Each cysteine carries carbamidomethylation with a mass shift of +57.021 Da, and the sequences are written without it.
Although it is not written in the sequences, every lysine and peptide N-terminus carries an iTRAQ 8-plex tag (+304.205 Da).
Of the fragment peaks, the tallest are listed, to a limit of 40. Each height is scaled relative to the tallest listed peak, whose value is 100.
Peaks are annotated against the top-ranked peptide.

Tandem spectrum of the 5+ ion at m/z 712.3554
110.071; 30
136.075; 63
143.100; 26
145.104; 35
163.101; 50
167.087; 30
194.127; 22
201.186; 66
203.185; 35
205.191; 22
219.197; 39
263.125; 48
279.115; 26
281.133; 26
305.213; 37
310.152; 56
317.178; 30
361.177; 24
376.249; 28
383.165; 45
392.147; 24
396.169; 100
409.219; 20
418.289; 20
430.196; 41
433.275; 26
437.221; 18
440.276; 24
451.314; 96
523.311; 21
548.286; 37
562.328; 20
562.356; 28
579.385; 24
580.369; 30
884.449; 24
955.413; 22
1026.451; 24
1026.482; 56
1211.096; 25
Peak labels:
Imm-H 110.071
Imm-Y 136.075
intact tag 305.213
b1 433.275
GHLE internal 437.221
y1 451.314
y2-NH3 562.356
y2 579.385
b5 955.413
b6 1026.482
Peptide matches:
* QDYDEAMAQYIHTIGHLEPSYVIQK	tentative, 60%
* something else	tentative, 40%

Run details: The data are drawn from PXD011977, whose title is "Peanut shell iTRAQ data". The sample analysed here came from Arachis hypogaea. Conditions of this sample: run type: fraction series; material: shell; extract: high-pH reversed-phase peptide fraction; itraq channels: mixed treatment conditions. Digestion of the proteins employed trypsin. The instrument in this experiment was TripleTOF 5600.